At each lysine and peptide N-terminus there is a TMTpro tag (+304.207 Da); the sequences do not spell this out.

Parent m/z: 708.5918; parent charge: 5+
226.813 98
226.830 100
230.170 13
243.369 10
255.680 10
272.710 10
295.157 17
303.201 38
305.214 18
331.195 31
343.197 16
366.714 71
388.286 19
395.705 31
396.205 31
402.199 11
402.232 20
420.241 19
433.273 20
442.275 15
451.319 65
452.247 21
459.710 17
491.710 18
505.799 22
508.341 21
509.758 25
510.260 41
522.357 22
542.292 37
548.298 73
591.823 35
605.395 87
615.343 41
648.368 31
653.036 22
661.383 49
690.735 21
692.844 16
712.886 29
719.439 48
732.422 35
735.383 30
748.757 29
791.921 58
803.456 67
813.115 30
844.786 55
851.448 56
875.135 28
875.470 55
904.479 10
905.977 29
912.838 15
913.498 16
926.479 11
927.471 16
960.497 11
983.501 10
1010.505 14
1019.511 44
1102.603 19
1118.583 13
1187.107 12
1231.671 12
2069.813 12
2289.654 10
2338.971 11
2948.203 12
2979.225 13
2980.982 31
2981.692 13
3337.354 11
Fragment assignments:
y3²⁺	303.20
tag ion	305.21
b1	420.24
y1	451.32
y2	508.34
b2	548.30
y3	605.40
b12³⁺	615.34
b13³⁺	653.04
b3	661.38
b14³⁺	690.74
y4	719.44
b4	732.42
y12²⁺	735.38
y13²⁺	791.92
b5	803.46
y18³⁺	813.12
y19³⁺	851.45
y20³⁺	875.14
y20³⁺ iso1	875.47
y15²⁺	905.98
y21³⁺	912.84
b12-H2O²⁺	913.50
b8	1102.60
Possible peptides:
1) DQLAAIADGHKDILSADADVVANPGK and a sodium ion in place of a proton (+21.982 Da), position not fixed by the fragments, very likely, 90%
Protein match: Aconitate hydratase A (leuC, Q6MJJ3)
Residues: 284-309
Observed mass: 3537.923 Da

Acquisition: Cleavage enzyme: trypsin. The instrument used was Orbitrap Fusion Lumos.